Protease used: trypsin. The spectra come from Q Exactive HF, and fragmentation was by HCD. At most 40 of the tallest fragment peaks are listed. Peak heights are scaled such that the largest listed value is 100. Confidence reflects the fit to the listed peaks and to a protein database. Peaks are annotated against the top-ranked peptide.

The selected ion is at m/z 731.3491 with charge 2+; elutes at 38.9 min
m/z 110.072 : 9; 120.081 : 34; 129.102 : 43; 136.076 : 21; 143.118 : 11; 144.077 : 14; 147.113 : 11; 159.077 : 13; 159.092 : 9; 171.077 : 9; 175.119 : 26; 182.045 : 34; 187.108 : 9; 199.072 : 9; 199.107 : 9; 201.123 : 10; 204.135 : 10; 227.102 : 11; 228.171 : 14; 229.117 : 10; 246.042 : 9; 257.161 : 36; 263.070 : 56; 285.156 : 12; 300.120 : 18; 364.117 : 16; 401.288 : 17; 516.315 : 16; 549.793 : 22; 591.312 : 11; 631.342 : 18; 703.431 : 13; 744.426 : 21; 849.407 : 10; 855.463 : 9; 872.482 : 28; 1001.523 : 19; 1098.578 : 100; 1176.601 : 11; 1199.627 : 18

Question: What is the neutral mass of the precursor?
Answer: 1460.684 Da, the result of (m/z minus 1.00728) times 2.

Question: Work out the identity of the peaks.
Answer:
ion	m/z
y1	175.119
b2-CH4SO	199.072
internal TP	199.107
internal LD-CO	201.123
internal PE	227.102
internal LD	229.117
b2	263.070
b3-CH4SO	300.120
b3	364.117
y3	401.288
y4	516.315
y9 2+	549.793
y10-H2O 2+	591.312
y5	631.342
y6	744.426
y7-NH3	855.463
y7	872.482
y8	1001.523
y9	1098.578
y10	1199.627

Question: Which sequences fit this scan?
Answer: DM(ox)TPEQLDDILR
Chance of being right: 99%

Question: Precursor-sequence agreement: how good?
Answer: m/z calculated: 731.3481. Resulting error: +1.3 ppm.